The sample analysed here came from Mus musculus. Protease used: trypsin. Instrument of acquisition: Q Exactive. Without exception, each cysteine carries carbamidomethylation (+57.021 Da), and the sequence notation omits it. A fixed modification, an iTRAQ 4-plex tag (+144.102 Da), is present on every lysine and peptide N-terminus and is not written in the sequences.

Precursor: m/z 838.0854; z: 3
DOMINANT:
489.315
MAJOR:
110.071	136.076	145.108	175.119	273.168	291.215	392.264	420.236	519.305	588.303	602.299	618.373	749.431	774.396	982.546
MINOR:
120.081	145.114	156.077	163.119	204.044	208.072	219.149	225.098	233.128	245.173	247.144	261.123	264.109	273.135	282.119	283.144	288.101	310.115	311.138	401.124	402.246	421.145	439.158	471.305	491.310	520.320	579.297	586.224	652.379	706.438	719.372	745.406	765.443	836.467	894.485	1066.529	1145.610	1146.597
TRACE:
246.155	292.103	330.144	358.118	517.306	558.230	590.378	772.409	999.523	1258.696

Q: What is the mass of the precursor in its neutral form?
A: Multiplying (m/z − 1.00728) by 3 gives a neutral mass of 2511.234 Da.

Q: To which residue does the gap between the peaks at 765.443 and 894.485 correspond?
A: The distance between the peaks is 129.042, which fits the residue mass of glutamate (E), 129.043.

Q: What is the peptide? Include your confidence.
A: QFVVFEGN(+0.98)HYFYSPYPTK
Confidence: 95%

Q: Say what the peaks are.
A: y_1 (291.215); y_2 (392.264); y_3 (489.315); y_4 (652.379); y_5 (749.431); y_6 (836.467); y_7 (999.523); y_8 (1146.597); b_1 (273.168); b_2 (420.236); b_3 (519.305); b_4 (618.373); b_5 (765.443); b_6 (894.485); b_8 (1066.529); b_9^2 (602.299); y_3-H2O (471.305); a_1 (245.173); a_3 (491.310); a_4 (590.378); int FV-CO (219.149); int PY-CO (233.128); int FV (247.144); int PY (261.123); int YF-CO (283.144); int GN(+0.98)H (310.115); int YF (311.138); int EGN(+0.98)H (439.158); immonium H (110.071); immonium F (120.081); immonium Y (136.076); cleaved tag (145.108)

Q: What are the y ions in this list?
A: y1, y2, y3, y4, y5, y6, y7 and y8.

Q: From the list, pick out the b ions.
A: b1, b2, b3, b4, b5, b6, b8 and b9.

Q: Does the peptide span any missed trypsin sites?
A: No, none.